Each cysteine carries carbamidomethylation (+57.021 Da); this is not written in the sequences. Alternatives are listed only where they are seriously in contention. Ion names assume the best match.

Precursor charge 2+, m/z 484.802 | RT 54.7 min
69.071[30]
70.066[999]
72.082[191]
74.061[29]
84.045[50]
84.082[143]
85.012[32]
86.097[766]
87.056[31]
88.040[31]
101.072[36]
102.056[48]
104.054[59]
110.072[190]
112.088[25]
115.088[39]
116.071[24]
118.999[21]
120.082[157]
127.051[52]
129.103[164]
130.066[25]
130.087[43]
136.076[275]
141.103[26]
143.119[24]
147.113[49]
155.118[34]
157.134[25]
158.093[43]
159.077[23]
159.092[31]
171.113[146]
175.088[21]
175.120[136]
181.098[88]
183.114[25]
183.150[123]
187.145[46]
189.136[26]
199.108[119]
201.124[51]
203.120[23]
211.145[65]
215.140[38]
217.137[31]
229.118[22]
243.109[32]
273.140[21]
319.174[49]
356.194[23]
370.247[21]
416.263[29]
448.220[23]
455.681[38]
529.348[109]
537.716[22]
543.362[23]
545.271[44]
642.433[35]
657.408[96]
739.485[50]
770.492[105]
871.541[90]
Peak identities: nothing assigned
Candidate: no reliable match
Neutral mass: 967.589 Da

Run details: The study covers Candidatus Kuenenia stuttgartensis and Candidatus Brocadia sapporoensis. The study characterises the surface-layer protein glycosylation of anammox bacteria, mainly Ca. Kuenenia stuttgartiensis, using a new untargeted glycoproteomics approach that bins glycan masses from high-resolution shotgun proteomics data. Enrichment culture biomass and a gel-isolated putative surface-layer protein of Ca. Brocadia sapporoensis were analysed. Sample details: material: enrichment culture biomass. Peptides were generated by digestion with trypsin. Instrument = Q Exactive; fragmentation = HCD.